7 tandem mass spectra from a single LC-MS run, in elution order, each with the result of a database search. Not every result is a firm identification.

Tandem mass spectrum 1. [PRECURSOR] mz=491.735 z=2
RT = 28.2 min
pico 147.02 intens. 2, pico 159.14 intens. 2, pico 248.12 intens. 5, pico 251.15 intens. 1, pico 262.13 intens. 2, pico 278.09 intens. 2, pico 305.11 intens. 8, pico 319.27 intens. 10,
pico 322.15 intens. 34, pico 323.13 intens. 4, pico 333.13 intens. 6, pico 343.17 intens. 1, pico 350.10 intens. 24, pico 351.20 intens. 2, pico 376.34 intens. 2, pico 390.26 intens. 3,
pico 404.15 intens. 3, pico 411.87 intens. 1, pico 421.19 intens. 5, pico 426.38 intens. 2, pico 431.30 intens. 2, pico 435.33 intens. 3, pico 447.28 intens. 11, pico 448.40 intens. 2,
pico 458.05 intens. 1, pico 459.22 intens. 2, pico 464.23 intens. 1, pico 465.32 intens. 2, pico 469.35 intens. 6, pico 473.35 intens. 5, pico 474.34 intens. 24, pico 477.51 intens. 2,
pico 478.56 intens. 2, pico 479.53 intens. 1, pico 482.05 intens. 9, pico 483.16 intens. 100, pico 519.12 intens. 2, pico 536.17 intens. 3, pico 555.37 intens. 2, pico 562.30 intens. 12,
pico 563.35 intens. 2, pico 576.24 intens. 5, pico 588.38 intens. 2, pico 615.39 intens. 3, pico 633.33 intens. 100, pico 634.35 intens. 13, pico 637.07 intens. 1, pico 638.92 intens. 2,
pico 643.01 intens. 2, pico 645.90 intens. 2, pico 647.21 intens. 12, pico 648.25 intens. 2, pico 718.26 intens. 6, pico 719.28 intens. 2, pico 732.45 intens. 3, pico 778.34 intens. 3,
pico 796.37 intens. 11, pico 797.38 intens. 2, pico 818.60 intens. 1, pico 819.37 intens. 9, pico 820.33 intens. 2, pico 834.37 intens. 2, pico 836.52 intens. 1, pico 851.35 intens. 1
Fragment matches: 248.12 is y2+ +TK, 319.27 is y3+ +A, 390.26 is y4+ +A, 447.28 is y5+ +G, 562.30 is y6+ +N[Deamidated], 633.33 is y7+ +A, 796.37 is y8+ +Y, 350.10 is b2+ +WY, 421.19 is b3+ +A, 536.17 is b4+ +N[Deamidated], 615.39 is y7-H2O+, 778.34 is y8-H2O+, 333.13 is b2-NH3+, 404.15 is b3-NH3+, 519.12 is b4-NH3+, 576.24 is b5-NH3+, 647.21 is b6-NH3+, 718.26 is b7-NH3+, 819.37 is b8-NH3+, 322.15 is a2+, 483.16 is parent-H2O++, 351.20 is b2+ isotope, 448.40 is y5+ isotope, 563.35 is y6+ isotope, 634.35 is y7+ isotope, 648.25 is b6-NH3+ isotope, 719.28 is b7-NH3+ isotope, 797.38 is y8+ isotope, 820.33 is b8-NH3+ isotope
Rank 1: WYAN[Deamidated]GAATK, probability 99%

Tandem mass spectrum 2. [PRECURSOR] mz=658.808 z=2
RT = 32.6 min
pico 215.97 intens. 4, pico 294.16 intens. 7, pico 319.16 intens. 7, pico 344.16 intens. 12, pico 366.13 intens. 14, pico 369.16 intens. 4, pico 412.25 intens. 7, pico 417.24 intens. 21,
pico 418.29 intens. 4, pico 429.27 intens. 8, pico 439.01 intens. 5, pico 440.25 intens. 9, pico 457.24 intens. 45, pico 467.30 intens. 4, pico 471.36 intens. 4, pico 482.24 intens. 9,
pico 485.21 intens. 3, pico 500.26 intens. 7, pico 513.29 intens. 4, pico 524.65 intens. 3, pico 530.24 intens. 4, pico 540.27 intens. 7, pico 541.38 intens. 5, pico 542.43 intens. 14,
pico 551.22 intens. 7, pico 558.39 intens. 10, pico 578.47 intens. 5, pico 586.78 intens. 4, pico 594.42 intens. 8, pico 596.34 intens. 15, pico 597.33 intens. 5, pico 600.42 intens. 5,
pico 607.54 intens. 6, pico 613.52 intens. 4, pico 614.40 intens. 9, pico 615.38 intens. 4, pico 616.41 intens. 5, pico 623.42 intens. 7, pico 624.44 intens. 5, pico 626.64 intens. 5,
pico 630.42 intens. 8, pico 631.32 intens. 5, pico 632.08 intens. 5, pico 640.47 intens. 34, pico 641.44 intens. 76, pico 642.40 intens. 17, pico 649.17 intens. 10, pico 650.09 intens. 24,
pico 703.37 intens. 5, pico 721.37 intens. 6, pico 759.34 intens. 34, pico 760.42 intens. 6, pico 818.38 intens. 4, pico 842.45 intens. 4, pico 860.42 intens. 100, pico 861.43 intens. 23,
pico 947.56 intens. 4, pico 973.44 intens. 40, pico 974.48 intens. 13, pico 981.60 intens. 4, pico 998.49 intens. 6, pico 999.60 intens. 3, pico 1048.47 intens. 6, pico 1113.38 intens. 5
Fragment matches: 319.16 is y3+ +N[Deamidated]GK, 482.24 is y4+ +Y, 596.34 is y5+ +N, 759.34 is y6+ +Y, 860.42 is y7+ +T, 973.44 is y8+ +I, 586.78 is y10++ +AQ, 215.97 is b3+ +SGA, 344.16 is b4+ +Q, 457.24 is b5+ +I, 558.39 is b6+ +T, 721.37 is b7+ +Y, 998.49 is b9+ +NY, 1113.38 is b10+ +N[Deamidated], 842.45 is y7-H2O+, 542.43 is y9-H2O++, 440.25 is b5-NH3+, 540.27 is b6-H2O+, 703.37 is b7-H2O+, 818.38 is b8-NH3+, 429.27 is a5+, 650.09 is parent-H2O++, 597.33 is y5+ isotope, 760.42 is y6+ isotope, 861.43 is y7+ isotope, 974.48 is y8+ isotope, 999.60 is b9+ isotope
Rank 1: SGAQITYNYN[Deamidated]GK, probability 98%

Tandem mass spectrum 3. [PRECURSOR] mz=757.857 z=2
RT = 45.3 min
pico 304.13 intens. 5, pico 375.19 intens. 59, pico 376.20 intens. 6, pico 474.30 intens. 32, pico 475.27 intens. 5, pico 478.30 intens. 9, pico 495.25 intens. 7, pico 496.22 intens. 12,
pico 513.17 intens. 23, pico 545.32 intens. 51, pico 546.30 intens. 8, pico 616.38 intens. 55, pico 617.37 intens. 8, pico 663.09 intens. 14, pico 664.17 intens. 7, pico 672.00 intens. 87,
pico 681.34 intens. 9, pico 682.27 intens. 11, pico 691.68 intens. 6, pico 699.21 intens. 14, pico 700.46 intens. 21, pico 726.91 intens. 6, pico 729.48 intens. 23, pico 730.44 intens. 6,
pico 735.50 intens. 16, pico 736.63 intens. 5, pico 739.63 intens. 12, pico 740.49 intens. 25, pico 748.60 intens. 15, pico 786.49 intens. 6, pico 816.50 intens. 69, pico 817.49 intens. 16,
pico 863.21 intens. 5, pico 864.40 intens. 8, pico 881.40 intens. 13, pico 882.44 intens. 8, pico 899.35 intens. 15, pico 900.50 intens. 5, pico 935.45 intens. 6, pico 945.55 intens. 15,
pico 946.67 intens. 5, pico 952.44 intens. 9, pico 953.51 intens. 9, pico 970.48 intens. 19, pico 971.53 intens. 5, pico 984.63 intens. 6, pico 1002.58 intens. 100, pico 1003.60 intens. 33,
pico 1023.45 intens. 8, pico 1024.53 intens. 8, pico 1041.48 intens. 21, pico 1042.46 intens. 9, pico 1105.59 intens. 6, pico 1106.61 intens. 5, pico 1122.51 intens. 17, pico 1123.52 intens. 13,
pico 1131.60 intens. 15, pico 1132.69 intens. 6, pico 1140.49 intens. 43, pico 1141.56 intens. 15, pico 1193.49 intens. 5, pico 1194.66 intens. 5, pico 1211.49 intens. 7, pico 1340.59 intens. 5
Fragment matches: 304.13 is y2+ +ER, 375.19 is y3+ +A, 474.30 is y4+ +V, 545.32 is y5+ +A, 616.38 is y6+ +A, 729.48 is y7+ +L, 816.50 is y8+ +S, 945.55 is y9+ +E, 1002.58 is y10+ +G, 1131.60 is y11+ +E, 672.00 is y13++ +PN, 700.46 is y14++ +G, 513.17 is b5+, 699.21 is b7+ +GE, 899.35 is b9+ +SL, 970.48 is b10+ +A, 1041.48 is b11+ +A, 1140.49 is b12+ +V, 1211.49 is b13+ +A, 1340.59 is b14+ +E, 984.63 is y10-H2O+, 663.09 is y13-H2O++, 495.25 is b5-H2O+, 496.22 is b5-NH3+, 681.34 is b7-H2O+, 682.27 is b7-NH3+, 881.40 is b9-H2O+, 952.44 is b10-H2O+, 953.51 is b10-NH3+, 1023.45 is b11-H2O+, 1122.51 is b12-H2O+, 1193.49 is b13-H2O+, 1194.66 is b13-NH3+, 376.20 is y3+ isotope, 475.27 is y4+ isotope, 546.30 is y5+ isotope, 617.37 is y6+ isotope, 730.44 is y7+ isotope, 817.49 is y8+ isotope, 900.50 is b9+ isotope, 946.67 is y9+ isotope, 971.53 is b10+ isotope, 1003.60 is y10+ isotope, 1042.46 is b11+ isotope, 1132.69 is y11+ isotope, 1141.56 is b12+ isotope
Rank 1: N[Deamidated]GPNEGESLAAVAER, probability 98%

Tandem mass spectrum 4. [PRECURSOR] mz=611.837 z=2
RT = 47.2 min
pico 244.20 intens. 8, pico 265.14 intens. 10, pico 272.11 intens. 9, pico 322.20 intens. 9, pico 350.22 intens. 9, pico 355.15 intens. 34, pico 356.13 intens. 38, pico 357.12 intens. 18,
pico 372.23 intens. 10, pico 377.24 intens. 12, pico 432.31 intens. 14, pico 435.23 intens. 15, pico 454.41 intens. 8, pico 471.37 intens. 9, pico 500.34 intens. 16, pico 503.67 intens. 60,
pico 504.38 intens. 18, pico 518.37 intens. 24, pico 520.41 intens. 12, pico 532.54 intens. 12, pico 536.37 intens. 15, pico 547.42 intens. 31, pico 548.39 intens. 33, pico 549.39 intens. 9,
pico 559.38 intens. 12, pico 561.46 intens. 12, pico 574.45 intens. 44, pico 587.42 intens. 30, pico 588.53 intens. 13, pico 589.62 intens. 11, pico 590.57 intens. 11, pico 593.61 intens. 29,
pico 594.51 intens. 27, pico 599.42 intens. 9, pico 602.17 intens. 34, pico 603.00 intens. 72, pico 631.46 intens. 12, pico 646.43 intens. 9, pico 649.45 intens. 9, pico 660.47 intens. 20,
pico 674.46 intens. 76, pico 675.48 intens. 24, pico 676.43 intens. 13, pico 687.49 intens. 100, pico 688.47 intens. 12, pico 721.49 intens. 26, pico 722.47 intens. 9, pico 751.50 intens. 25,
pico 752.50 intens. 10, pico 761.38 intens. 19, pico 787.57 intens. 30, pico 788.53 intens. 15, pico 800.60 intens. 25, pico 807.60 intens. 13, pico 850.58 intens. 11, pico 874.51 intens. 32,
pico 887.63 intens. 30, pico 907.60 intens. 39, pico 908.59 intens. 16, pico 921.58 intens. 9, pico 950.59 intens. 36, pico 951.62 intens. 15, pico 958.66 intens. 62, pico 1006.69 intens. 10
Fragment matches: 432.31 is y4+, 574.45 is y6+ +AA, 687.49 is y7+ +L, 800.60 is y8+ +I, 887.63 is y9+ +S, 958.66 is y10+ +A, 265.14 is b2+ +YT, 536.37 is b5+ +ASI, 649.45 is b6+ +L, 518.37 is b5-H2O+, 631.46 is b6-H2O+, 603.00 is parent-H2O++, 688.47 is y7+ isotope
Rank 1: YTASILAAN[Deamidated]GIK, probability 95%

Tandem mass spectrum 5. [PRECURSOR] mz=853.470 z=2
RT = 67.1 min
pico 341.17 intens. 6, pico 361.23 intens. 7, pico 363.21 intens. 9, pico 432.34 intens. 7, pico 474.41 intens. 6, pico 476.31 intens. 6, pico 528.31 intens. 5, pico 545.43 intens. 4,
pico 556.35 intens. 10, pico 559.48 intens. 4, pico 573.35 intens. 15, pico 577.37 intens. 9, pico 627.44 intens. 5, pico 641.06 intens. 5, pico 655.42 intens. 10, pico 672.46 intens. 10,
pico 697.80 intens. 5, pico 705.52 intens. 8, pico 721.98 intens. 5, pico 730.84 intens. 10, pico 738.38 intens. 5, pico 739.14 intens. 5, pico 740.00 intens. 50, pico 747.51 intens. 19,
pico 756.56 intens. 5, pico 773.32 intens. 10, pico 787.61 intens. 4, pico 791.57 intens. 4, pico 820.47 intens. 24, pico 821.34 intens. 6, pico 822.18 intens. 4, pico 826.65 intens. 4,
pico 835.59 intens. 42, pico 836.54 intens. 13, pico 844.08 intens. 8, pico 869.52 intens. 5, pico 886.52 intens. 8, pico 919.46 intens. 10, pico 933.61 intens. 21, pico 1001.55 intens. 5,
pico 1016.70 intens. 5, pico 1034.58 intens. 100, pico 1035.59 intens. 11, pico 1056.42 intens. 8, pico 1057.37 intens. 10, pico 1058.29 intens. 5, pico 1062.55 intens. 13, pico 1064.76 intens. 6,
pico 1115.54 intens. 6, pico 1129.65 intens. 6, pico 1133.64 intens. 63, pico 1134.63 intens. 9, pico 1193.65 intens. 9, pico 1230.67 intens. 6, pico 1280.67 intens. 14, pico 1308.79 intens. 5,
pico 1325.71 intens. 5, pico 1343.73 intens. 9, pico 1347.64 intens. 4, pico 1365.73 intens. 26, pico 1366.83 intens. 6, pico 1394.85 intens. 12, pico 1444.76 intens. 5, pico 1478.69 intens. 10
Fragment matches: 361.23 is y3+ +TIK, 432.34 is y4+ +A, 747.51 is y7+ +TTI, 919.46 is y9+ +GD, 1034.58 is y10+ +N[Deamidated], 1133.64 is y11+ +V, 1280.67 is y12+ +F, 641.06 is y12++, 1394.85 is y13+ +N, 697.80 is y13++, 573.35 is b5+, 672.46 is b6+ +V, 787.61 is b7+ +N[Deamidated], 528.31 is y5-NH3+, 1016.70 is y10-H2O+, 1115.54 is y11-H2O+, 738.38 is y14-H2O++, 556.35 is b5-NH3+, 655.42 is b6-NH3+, 1035.59 is y10+ isotope, 1134.63 is y11+ isotope
Rank 1: LVVNFVN[Deamidated]GDTTIATIK, probability 99%

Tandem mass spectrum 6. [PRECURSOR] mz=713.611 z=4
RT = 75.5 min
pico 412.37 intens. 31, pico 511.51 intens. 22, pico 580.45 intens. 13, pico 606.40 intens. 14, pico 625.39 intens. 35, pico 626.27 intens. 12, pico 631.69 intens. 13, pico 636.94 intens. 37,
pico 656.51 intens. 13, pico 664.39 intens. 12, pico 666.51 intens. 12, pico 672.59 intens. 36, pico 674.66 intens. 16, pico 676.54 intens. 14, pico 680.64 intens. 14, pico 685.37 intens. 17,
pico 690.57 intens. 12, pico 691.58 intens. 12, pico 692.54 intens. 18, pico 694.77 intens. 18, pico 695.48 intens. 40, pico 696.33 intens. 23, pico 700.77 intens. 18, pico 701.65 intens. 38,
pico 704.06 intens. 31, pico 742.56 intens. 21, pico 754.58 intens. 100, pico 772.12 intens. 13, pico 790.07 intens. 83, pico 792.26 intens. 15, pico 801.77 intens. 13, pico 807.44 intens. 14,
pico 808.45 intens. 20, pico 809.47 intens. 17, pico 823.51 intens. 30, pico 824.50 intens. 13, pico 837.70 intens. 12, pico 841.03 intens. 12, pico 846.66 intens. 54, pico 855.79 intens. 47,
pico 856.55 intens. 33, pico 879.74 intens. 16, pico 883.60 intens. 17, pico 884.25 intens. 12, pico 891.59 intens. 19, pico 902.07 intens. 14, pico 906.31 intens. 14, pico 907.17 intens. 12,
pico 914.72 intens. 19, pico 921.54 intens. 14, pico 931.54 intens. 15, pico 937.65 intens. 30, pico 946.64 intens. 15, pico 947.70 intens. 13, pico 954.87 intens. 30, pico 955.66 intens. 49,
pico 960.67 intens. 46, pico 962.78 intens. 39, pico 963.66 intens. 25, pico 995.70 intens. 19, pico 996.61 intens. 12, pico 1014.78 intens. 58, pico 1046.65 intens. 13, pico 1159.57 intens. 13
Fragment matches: 823.51 is y7+, 412.37 is y7++, 754.58 is y13++, 790.07 is y14++ +A, 846.66 is y15++ +L, 960.67 is y17++ +DL, 931.54 is b8+, 1046.65 is b9+ +D, 1159.57 is b10+ +L, 672.59 is b12++ +LA, 914.72 is b16++, 1014.78 is b18++ +AE, 824.50 is y7+ isotope
Rank 1: FLDNIQTVDLLAPSHYAEPEYTSVK isolated at M+1, probability 90%

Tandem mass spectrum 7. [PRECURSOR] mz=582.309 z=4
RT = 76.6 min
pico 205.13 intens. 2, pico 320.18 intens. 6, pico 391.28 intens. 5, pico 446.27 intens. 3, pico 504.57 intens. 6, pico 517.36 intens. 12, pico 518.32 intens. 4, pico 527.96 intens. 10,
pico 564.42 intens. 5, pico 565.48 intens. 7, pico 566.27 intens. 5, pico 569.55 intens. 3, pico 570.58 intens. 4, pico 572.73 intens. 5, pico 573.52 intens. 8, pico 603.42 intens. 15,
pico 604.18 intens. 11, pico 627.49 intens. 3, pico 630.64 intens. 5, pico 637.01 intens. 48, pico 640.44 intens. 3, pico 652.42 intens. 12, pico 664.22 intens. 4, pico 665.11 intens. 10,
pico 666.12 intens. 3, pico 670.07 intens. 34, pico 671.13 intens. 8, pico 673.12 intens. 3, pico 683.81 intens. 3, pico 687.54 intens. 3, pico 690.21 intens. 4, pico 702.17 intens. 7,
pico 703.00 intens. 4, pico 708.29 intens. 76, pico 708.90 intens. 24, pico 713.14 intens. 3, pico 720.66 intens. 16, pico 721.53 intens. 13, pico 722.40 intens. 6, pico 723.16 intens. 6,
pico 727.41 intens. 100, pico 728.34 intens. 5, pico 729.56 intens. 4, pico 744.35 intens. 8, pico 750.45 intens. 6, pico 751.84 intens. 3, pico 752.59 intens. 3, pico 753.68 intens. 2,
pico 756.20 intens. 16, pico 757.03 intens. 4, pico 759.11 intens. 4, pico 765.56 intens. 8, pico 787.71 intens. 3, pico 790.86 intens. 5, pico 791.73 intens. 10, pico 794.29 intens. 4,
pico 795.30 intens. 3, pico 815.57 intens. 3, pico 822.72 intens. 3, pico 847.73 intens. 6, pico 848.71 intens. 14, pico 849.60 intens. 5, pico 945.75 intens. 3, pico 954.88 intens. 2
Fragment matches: 665.11 is y11++, 790.86 is y13++ +HN[Deamidated], 670.07 is y17+++, 708.29 is y18+++ +D, 205.13 is b2+ +FG, 652.42 is b17+++, 527.96 is y13+++ or b10++, 727.41 is y19+++ or b19+++
Rank 1: FGDVTLLHN[Deamidated]GIIENYHELIK, probability 65%; alternatively FGDVTLLHNGIIEN[Deamidated]YHELIK, probability 25%

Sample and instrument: Conditions of this sample: medium: YCFA medium. Proteins were proteolysed with trypsin. Tandem mass spectra were obtained by CID. MS2 resolution: low (0.5 m/z tolerance).